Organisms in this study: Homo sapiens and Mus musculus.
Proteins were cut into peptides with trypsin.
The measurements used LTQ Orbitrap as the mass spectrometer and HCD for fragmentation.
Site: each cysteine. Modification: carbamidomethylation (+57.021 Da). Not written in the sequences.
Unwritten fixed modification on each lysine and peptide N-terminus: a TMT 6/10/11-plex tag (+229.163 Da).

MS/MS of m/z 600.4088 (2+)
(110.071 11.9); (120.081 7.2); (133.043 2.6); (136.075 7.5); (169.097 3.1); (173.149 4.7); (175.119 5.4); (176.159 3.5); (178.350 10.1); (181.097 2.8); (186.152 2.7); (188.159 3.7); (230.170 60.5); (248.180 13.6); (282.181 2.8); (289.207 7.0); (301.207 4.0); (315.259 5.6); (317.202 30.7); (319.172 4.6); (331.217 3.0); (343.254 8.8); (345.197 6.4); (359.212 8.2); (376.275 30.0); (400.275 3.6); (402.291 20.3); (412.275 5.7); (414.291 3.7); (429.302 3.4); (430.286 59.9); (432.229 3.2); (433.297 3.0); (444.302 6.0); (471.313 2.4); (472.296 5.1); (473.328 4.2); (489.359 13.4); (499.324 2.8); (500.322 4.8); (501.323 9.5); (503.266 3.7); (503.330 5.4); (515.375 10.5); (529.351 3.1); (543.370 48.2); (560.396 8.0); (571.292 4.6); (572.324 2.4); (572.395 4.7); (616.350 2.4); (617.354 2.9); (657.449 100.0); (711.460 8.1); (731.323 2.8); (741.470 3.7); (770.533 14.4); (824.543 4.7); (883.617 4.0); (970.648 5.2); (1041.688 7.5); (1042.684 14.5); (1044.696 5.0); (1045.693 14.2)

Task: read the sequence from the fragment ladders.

A neutral mass of 1198.803 Da follows from the precursor at m/z 600.4088 with charge 2+.

Reading the y ions from the C-terminus, with water plus a proton (19.018) as the start:
y1 376.275: +357.257 = K(+229.16)
y2 489.359: +113.084 = L/I
y3 560.396: +71.037 = A
y4 657.449: +97.053 = P
y5 770.533: +113.084 = L/I
y6 883.617: +113.084 = L/I
Last y -> MH+ (whole peptide): 316.19 = S with the terminal +229.16

b ladder as read from the N-terminus, with a proton (1.007) as the base:
b1 317.202: +316.195 = S with the terminal +229.16
b2 430.286: +113.084 = L/I
b3 543.370: +113.084 = L/I
b5 711.460: +168.090 = a gap (could be A + P, in either order)
b6 824.543: +113.083 = L/I
MH+ - H2O - last b ion: 357.26 = K(+229.16)

The spectrum matches SIIPALK, whose calculated mass is 1198.805 Da. The ladders do not distinguish L from I.

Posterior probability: 0.99
Annotation: y4 = 657.449, cleaved tag = 230.170, b2 = 430.286, b3 = 543.370, b1 = 317.202, y1 = 376.275, a2 = 402.291, y5 = 770.533, y2 = 489.359, a3 = 515.375, b5 = 711.460, y3 = 560.396, a1 = 289.207, b2-H2O = 412.275, b6 = 824.543, y6 = 883.617, int. PA = 169.097, int. IPA = 282.181